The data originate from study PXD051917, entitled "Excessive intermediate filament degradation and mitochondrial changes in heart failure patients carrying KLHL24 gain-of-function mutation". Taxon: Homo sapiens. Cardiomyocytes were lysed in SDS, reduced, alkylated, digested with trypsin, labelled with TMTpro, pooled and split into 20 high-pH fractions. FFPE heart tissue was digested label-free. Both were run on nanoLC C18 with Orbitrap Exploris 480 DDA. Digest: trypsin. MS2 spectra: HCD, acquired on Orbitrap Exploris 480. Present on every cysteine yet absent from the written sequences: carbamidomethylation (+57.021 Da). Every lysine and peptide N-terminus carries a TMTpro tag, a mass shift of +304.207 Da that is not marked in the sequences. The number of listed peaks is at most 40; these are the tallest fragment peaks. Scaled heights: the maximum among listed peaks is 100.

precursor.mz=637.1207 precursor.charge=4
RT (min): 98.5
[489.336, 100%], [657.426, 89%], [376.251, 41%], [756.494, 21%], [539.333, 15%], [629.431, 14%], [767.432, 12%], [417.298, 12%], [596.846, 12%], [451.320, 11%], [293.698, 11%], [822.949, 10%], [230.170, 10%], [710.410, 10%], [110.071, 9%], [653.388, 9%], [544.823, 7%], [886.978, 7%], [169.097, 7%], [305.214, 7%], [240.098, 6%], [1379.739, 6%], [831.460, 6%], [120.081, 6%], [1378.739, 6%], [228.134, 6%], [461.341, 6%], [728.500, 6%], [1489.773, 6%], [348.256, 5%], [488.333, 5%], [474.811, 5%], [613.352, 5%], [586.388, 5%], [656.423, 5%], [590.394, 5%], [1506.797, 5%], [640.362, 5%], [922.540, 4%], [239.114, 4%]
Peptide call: ALPAVQQNNLDEDLIRK
Est. probability: 99%
Modified residues: only the fixed ones; Elemental formula: C99[13C]14H191N27[15N]4O34; Calculated mass: 2544.4521 Da; Error: +0.6 ppm; Bonds covered: 14 of 16; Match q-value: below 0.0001; Taxon: Homo sapiens; Order taken from the database: L14-R16
Assigned peaks:
ion	m/z
internal-PA	169.10
internal-VQ	228.13
cleaved tag	305.21
a1	348.26
b1	376.25
y4 2+	417.30
y1	451.32
a2	461.34
y5 2+	474.81
b2	489.34
y6 2+	539.33
b3	586.39
y2-NH3	590.39
y7 2+	596.85
a4	629.43
y8 2+	653.39
b4	657.43
y9 2+	710.41
a5	728.50
b5	756.49
y10 2+	767.43
y11-NH3 2+	822.95
y11 2+	831.46
y12-NH3 2+	886.98